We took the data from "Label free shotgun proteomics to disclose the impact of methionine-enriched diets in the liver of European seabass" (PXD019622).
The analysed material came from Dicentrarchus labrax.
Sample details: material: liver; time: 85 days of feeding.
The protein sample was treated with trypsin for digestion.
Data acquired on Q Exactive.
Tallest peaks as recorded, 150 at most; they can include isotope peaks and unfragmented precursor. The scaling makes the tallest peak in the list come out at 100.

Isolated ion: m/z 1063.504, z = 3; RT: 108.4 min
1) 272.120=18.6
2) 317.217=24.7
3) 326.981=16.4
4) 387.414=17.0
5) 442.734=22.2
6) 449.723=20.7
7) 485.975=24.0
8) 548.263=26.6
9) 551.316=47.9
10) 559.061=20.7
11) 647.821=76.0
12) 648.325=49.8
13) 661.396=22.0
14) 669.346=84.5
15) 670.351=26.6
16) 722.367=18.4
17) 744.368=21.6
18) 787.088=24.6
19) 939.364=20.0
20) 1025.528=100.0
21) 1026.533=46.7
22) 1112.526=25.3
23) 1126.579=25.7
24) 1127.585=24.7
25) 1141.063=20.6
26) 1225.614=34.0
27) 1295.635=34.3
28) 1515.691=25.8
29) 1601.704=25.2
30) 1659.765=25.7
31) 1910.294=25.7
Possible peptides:
#1 (-17.03)-QVIAHHPMQSISFASGGDTDTPDYVAYVAK: 0.60
Measured neutral mass: 3187.490 Da
Marked peaks: 317.217 [y3], 551.316 [y5], 647.821 [b12-H2O++], 648.325 [b12-H2O++ iso1], 669.346 [b6], 670.351 [b6 iso1], 1025.528 [y9], 1026.533 [y9 iso1], 1112.526 [b10], 1126.579 [y10], 1127.585 [y10 iso1], 1225.614 [b11]